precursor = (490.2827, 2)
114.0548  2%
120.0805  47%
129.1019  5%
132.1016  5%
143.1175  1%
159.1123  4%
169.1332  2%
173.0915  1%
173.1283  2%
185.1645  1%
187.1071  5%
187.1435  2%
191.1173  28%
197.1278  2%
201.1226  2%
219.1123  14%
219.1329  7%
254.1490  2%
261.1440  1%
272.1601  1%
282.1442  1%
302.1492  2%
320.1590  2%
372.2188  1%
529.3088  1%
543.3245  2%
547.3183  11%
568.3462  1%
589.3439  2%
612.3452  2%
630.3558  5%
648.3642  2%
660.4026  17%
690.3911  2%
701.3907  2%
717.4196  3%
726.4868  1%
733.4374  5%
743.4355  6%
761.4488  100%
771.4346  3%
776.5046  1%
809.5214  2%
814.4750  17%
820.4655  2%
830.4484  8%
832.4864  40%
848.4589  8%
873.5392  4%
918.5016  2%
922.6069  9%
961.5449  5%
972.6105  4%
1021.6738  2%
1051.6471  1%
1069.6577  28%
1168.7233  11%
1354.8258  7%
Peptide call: FATIRTASL (99%)
Mods: none
Formula: C44H74N12O13
Calculated mass: 978.5498 Da
Mass error: +1.0 ppm
Observed mass: 978.551 Da
Stretches of unproven order: none
Fragment assignments:
114.0548  2% = ?
120.0805  47% = F immonium
129.1019  5% = ?
132.1016  5% = y1
143.1175  1% = ?
159.1123  4% = ?
169.1332  2% = ?
173.0915  1% = int(AT)
173.1283  2% = ?
185.1645  1% = ?
187.1071  5% = ?
187.1435  2% = ?
191.1173  28% = a2
197.1278  2% = ?
201.1226  2% = y2-H2O
219.1123  14% = b2
219.1329  7% = y2
254.1490  2% = ?
261.1440  1% = ?
272.1601  1% = y3-H2O
282.1442  1% = ?
302.1492  2% = b3-H2O
320.1590  2% = b3
372.2188  1% = ?
529.3088  1% = y5-H2O
543.3245  2% = ?
547.3183  11% = y5
568.3462  1% = ?
589.3439  2% = b5
612.3452  2% = ?
630.3558  5% = ?
648.3642  2% = ?
660.4026  17% = y6
690.3911  2% = b6
701.3907  2% = ?
717.4196  3% = ?
726.4868  1% = ?
733.4374  5% = ?
743.4355  6% = y7-H2O
761.4488  100% = y7
771.4346  3% = ?
776.5046  1% = ?
809.5214  2% = ?
814.4750  17% = y8-H2O
820.4655  2% = a8
830.4484  8% = b8-H2O
832.4864  40% = y8
848.4589  8% = b8
873.5392  4% = ?
918.5016  2% = ?
922.6069  9% = ?
961.5449  5% = ?
972.6105  4% = ?
1021.6738  2% = ?
1051.6471  1% = ?
1069.6577  28% = ?
1168.7233  11% = ?
1354.8258  7% = ?

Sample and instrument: Recorded for this sample: organism: Homo sapiens infected with Mycobacterium bovis BCG; strain: THP-1; material: macrophage-like cells (PMA-differentiated); treatment: infection with BCG-GFP; extract: HLA class I-bound peptides (W6/32 immunoprecipitation); fraction: pooled odd HPLC fractions. No protease step here; the peptides were measured undigested. MS instrument: Orbitrap Fusion Lumos.